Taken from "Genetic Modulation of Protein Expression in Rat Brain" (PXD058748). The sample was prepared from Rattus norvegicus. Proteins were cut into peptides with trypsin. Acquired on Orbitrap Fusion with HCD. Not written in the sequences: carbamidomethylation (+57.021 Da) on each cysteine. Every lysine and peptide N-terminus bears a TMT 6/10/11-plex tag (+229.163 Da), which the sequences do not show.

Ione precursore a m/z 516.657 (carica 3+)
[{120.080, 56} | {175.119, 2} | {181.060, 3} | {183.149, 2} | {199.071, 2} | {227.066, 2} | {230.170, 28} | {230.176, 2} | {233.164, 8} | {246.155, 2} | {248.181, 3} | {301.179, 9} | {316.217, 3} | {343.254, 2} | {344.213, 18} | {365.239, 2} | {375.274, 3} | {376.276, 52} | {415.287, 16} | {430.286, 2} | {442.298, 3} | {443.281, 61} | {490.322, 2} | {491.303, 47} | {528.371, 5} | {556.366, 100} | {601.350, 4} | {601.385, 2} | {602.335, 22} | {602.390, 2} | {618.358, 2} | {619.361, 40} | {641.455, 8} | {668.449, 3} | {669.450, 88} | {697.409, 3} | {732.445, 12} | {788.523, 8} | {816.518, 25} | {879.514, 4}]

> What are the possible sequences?
NVLLFLQDK [firm, 99%]

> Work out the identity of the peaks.
556.366 -> b3; 669.450 -> b4; 443.281 -> b2; 120.080 -> F immonium; 376.276 -> y1; 491.303 -> y2; 619.361 -> y3; 230.170 -> whole tag; 816.518 -> b5; 602.335 -> y3-17; 344.213 -> b1; 415.287 -> a2; 732.445 -> y4; 301.179 -> y3-18^2; 641.455 -> a4; 788.523 -> a5; 528.371 -> a3; 601.350 -> y3-18; 879.514 -> y5; 316.217 -> a1; 246.155 -> y2^2

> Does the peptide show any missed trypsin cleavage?
No.